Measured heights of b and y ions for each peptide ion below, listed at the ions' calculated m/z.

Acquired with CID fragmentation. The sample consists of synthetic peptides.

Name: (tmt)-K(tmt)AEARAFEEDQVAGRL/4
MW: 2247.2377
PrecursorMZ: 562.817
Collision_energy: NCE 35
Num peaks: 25
338.887 3 b5^3
345.224 3 y3
394.258 5 b3^2
411.589 2 b7^3
416.262 12 y4
454.603 11 b8^3
487.920 3 y13^3
497.617 16 b9^3
515.330 8 y5
535.959 100 b10^3
543.345 2 b6^2
554.613 3 y15^3
578.646 28 b11^3
611.668 12 b12^3
635.347 6 b13^3
643.389 17 y6
654.355 3 b14^3
681.401 2 b8^2
731.376 5 y13^2
745.922 3 b9^2
758.416 3 y7
803.435 8 b10^2
831.416 3 y15^2
867.465 14 b11^2
887.458 2 y8

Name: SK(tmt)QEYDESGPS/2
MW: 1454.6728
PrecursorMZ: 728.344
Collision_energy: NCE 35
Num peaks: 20
203.103 4 y2
260.124 84 y3
347.156 60 y4
445.297 55 b2
476.199 29 y5
490.748 7 b6^2
555.269 16 b7^2
573.356 49 b3
591.226 85 y6
598.785 7 b8^2
684.828 11 y10^2
702.398 80 b4
754.289 27 y7
865.462 85 b5
883.332 13 y8
980.489 55 b6
1011.390 44 y9
1109.531 100 b7
1196.563 93 b8
1253.585 95 b9

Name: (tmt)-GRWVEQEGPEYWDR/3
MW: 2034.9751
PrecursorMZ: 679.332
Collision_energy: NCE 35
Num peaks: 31
222.150 1 b2^2
290.146 1 y2
315.190 3 b3^2
364.724 2 b4^2
429.245 18 b5^2
433.196 4 y6^2
443.293 2 b2
476.225 5 y3
493.274 9 b6^2
557.796 19 b7^2
586.307 12 b8^2
629.372 2 b3
634.833 8 b9^2
639.289 23 y4
654.778 3 y10^2
699.354 46 b10^2
728.440 2 b4
768.331 4 y5
780.886 28 b11^2
857.483 6 b5
865.384 12 y6
873.925 8 b12^2
875.403 3 y13^2
922.405 31 y7
931.439 100 b13^2
985.542 2 b6
1051.448 6 y8
1114.584 4 b7
1171.606 2 b8
1179.506 4 y9
1308.549 1 y10

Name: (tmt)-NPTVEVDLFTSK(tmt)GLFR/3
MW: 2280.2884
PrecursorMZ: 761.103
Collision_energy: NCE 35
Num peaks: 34
322.187 2 y2
344.213 28 b1
425.279 2 y5^2
435.271 2 y3
441.266 1 b2
468.795 2 y6^2
492.293 6 y4
519.319 6 y7^2
542.314 7 b3
592.853 3 y8^2
641.382 26 b4
649.395 100 y9^2
706.909 7 y10^2
770.425 21 b5
820.964 10 y12^2
849.551 3 y5
869.493 6 b6
870.498 7 y13^2
895.509 11 b12^2
921.022 5 y14^2
924.019 4 b13^2
936.583 7 y6
969.549 60 y15^2
980.561 14 b14^2
984.520 75 b7
1037.630 11 y7
1054.096 20 b15^2
1097.604 7 b8
1184.699 8 y8
1244.672 2 b9
1297.783 6 y9
1412.810 5 y10
1511.878 2 y11
1640.921 2 y12

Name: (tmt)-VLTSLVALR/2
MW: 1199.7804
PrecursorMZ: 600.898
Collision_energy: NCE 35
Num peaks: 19
175.119 25 y1
286.200 4 y5^2
288.203 42 y2
329.239 57 b1
329.716 8 y6^2
359.240 19 y3
380.240 2 y7^2
442.323 51 b2
458.309 23 y4
543.370 45 b3
571.393 57 y5
630.402 30 b4
658.425 49 y6
743.486 60 b5
759.472 66 y7
842.555 66 b6
872.556 100 y8
913.592 98 b7
1026.676 74 b8

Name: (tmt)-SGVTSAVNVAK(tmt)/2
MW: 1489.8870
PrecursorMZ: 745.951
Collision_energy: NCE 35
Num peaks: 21
317.202 12 b1
374.224 31 b2
376.276 66 y1
415.768 3 y6^2
447.313 70 y2
473.292 63 b3
509.808 1 y8^2
546.381 31 y3
574.340 35 b4
660.424 83 y4
661.372 55 b5
759.493 47 y5
830.530 37 y6
831.477 78 b7
917.562 54 y7
945.520 48 b8
1018.609 100 y8
1044.589 61 b9
1115.626 52 b10
1117.678 13 y9
1174.699 27 y10

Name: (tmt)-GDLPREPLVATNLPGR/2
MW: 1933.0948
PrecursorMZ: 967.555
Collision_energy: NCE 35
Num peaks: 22
329.193 2 y3
402.219 11 b2
515.303 4 b3
657.368 2 y6
661.881 2 y12^2
689.898 2 b11^2
710.407 11 y13^2
728.405 4 y7
746.920 11 b12^2
766.949 100 y14^2
768.457 9 b5
803.462 6 b13^2
824.462 2 y15^2
851.988 2 b14^2
880.499 9 b15^2
897.499 9 b6
940.557 6 y9
1037.610 17 y10
1166.653 6 y11
1492.832 2 b12
1605.916 4 b13
1759.990 2 b15

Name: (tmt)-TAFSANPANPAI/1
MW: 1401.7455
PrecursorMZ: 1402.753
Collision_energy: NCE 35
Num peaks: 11
549.323 5 b3
582.325 2 y6
636.355 6 b4
707.393 10 b5
821.435 48 b6
918.488 4 b7
989.525 17 b8
1072.542 1 y11
1103.568 100 b9
1200.621 5 b10
1271.658 21 b11

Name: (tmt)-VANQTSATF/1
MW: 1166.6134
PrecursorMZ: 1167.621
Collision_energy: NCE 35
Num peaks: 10
329.239 2 b1
400.276 8 b2
514.319 14 b3
642.377 33 b4
743.425 39 b5
768.352 2 y7
830.457 53 b6
839.389 2 y8
901.494 81 b7
1002.542 100 b8

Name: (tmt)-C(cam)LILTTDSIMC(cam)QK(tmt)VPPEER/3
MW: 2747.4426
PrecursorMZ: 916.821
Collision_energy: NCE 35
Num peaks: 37
304.162 12 y2
390.201 11 b1
433.204 4 y3
503.285 18 b2
530.257 9 y4
542.322 4 y7^2
606.351 4 y8^2
616.369 29 b3
627.310 84 y5
686.366 5 y9^2
726.378 12 y6
729.453 20 b4
751.886 7 y10^2
808.429 7 y11^2
830.501 14 b5
851.945 91 y12^2
909.458 2 y13^2
931.548 2 b6
959.982 5 y14^2
1010.506 12 y15^2
1012.043 70 b13^2
1046.575 39 b7
1061.577 100 b14^2
1067.048 23 y16^2
1083.636 5 y7
1110.104 5 b15^2
1123.590 21 y17^2
1133.607 9 b8
1158.630 4 b16^2
1180.132 7 y18^2
1211.695 2 y8
1223.151 9 b17^2
1246.691 4 b9
1287.673 11 b18^2
1371.725 5 y9
1377.732 4 b10
1502.766 2 y10

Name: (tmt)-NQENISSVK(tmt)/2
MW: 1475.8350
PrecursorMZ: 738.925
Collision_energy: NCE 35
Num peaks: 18
344.213 31 b1
376.276 87 y1
472.272 28 b2
475.344 27 y2
503.293 2 y7^2
562.376 34 y3
567.322 2 y8^2
601.314 54 b3
649.408 100 y4
715.357 73 b4
762.492 25 y5
828.441 54 b5
876.535 58 y6
915.473 23 b6
1002.505 24 b7
1005.578 34 y7
1101.574 30 b8
1133.636 19 y8